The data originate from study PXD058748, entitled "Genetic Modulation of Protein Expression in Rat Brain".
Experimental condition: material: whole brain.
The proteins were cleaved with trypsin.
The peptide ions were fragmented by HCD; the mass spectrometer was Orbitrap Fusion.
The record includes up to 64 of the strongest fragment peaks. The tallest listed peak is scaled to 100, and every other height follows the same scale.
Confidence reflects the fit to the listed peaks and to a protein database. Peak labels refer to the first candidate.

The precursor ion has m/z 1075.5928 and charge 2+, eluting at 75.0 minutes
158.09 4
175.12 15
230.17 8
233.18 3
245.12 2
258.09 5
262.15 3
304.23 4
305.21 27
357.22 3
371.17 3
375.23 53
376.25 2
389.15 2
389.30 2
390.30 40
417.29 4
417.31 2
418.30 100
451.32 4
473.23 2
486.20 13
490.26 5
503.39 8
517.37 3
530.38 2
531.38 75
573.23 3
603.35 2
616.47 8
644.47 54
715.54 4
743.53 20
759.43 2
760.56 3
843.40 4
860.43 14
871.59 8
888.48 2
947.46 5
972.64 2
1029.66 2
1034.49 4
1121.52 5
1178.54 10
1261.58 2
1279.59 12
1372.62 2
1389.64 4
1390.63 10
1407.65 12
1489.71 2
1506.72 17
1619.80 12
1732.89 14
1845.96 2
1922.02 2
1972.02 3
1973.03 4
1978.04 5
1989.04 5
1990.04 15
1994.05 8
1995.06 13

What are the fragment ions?
175.12 y1 +R, 262.15 y2 +S, 375.23 y3 +L, 490.26 y4 +D, 603.35 y5 +L, 860.43 y7 +PC[Carbamidomethyl], 947.46 y8 +S, 1034.49 y9 +S, 1121.52 y10 +S, 1178.54 y11 +G, 1279.59 y12 +T, 1407.65 y13 +Q, 1506.72 y14 +V, 1619.80 y15 +L, 1732.89 y16 +L, 418.30 b1 +[TMTpro]-L, 531.38 b2 +L, 644.47 b3 +L, 743.53 b4 +V, 871.59 b5 +Q, 972.64 b6 +T, 1029.66 b7 +G, 158.09 y1-NH3, 245.12 y2-NH3, 357.22 y3-H2O, 473.23 y4-NH3, 843.40 y7-NH3, 1261.58 y12-H2O, 1389.64 y13-H2O, 1390.63 y13-NH3, 390.30 a1, 503.39 a2, 616.47 a3, 715.54 a4, 258.09 int. PC[Carbamidomethyl], 371.17 int. PC[Carbamidomethyl]L, 389.15 int. C[Carbamidomethyl]LD, 486.20 int. PC[Carbamidomethyl]LD, 305.21 cleaved tag

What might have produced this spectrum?
1) [TMTpro]-LLLVQTGSSSPC[Carbamidomethyl]LDLSR, probability 99%

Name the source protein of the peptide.
4'-phosphopantetheine phosphatase (Pank4, G3V7T3), residues 688 to 704.

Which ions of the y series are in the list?
y1, y2, y3, y4, y5, y7, y8, y9, y10, y11, y12, y13, y14, y15 and y16.